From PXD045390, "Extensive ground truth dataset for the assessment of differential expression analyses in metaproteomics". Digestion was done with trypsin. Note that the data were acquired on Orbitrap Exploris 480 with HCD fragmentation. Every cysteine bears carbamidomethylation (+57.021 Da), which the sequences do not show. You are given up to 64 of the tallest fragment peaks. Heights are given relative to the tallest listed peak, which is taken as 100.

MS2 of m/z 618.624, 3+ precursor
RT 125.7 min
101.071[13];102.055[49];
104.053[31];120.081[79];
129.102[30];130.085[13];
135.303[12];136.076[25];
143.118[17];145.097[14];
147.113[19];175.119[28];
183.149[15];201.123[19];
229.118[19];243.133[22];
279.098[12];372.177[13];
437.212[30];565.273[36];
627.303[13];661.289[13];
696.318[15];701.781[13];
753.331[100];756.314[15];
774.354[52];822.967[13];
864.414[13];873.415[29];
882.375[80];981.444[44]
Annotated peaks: 101.071 imm. Q, 102.055 imm. E, 104.053 imm. M, 120.081 imm. F, 145.097 a2, 175.119 y1, 201.123 int. EV-CO, 229.118 int. EV, 243.133 int. EL, 372.177 int. ELE, 437.212 y3, 565.273 y4, 627.303 b6-H2O, 696.318 y5, 753.331 y6, 774.354 b7, 873.415 b8, 882.375 y7, 981.444 y8
Call: TAETELEVVEGMQFDR
Match confidence: 99%
Molecular formula: C78H124N20O30S; Calculated mass: 1852.8513 Da; Bonds covered: 8 of 15; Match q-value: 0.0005; Neutral mass: 1852.850 Da